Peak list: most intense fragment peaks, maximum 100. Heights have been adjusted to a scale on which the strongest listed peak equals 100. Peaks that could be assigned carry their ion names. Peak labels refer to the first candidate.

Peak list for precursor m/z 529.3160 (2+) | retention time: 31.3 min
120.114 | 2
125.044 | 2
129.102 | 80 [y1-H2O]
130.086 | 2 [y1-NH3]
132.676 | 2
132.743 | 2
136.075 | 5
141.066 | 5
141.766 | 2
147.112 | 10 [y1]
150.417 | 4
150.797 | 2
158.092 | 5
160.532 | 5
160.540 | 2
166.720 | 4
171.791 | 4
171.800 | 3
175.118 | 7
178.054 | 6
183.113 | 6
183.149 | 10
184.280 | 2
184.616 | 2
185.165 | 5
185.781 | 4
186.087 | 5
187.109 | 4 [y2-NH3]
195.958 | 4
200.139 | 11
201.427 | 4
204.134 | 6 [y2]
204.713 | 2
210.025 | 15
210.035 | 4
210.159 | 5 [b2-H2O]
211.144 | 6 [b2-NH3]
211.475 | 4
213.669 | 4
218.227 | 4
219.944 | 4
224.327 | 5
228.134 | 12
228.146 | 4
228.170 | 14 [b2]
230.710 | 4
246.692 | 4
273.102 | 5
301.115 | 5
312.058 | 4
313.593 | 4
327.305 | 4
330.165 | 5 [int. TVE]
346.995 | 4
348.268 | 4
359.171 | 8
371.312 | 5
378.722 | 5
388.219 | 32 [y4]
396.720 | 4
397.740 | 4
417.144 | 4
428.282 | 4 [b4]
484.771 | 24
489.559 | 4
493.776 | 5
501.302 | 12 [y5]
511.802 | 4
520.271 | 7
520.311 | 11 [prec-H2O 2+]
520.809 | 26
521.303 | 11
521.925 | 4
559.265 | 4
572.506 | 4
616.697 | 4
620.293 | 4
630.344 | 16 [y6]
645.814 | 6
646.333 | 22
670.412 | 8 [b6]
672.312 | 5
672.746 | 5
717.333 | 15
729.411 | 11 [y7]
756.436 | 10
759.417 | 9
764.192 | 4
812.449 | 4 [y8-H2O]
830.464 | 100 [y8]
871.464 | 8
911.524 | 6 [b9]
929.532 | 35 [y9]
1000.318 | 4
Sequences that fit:
1) KVTVELPSGK | high, 99%
Molecular formula: C47H84N12O15; Theoretical neutral mass: 1056.6179 Da; Share of listed intensity explained: 46%; Bonds covered: 8 of 9; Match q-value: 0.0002; Taxon: Dehalococcoides mccartyi; Measured neutral mass: 1056.617 Da; Residues the ladder does not order: P7-S8

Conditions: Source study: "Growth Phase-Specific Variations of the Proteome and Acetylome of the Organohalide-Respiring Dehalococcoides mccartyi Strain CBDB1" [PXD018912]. The sample comes from Dehalococcoides mccartyi CBDB1. Experimental condition: strain: CBDB1; material: cells; medium: carbonate-buffered synthetic medium with acetate, hydrogen and 1,2,3-trichlorobenzene. The digest was prepared with trypsin.